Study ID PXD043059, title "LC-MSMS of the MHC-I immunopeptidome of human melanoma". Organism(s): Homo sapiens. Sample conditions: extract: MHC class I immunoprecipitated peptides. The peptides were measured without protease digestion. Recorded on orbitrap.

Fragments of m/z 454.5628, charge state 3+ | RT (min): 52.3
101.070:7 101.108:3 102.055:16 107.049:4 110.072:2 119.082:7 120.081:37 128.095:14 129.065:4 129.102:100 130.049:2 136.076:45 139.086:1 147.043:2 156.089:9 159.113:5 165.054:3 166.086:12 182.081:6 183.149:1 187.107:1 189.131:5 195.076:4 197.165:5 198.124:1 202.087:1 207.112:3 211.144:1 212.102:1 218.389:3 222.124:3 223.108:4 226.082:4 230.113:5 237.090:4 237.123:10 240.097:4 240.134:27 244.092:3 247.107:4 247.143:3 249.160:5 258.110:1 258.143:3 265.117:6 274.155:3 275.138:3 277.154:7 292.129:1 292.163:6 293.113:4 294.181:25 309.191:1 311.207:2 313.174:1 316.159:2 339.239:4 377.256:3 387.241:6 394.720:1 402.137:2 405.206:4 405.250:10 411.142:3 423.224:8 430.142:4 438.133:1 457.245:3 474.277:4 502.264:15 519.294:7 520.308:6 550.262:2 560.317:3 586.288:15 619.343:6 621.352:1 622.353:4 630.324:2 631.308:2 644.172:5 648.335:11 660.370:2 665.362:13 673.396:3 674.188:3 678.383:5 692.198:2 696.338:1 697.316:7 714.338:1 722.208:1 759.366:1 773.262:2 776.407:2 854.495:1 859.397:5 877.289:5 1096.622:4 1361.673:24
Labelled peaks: 166.086 y1 | 294.181 y2 | 423.224 y3 | 586.288 y4 | 714.338 y5 | 292.163 b2 | 405.250 b3 | 519.294 b4 | 648.335 b5 | 277.154 y2-NH3 | 696.338 y5-H2O | 697.316 y5-NH3 | 274.155 b2-H2O | 275.138 b2-NH3 | 387.241 b3-H2O | 502.264 b4-NH3 | 630.324 b5-H2O | 631.308 b5-NH3 | 316.159 b5-NH3++ | 759.366 b6-NH3 | 101.108 a1 | 377.256 a3 | 1361.673 precursor | 101.070 imm(Q) | 102.055 imm(E) | 120.081 imm(F) | 136.076 imm(Y)
Candidate peptides:
#1 KYINEQYEKF (confidence 0.99)
Modified residues: none; Formula: C64H92N14O19; Theoretical neutral mass: 1360.6663 Da; Share of listed intensity explained: 42%; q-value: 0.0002; Measured neutral mass: 1360.667 Da; Order not shown by the fragments: K1-Y2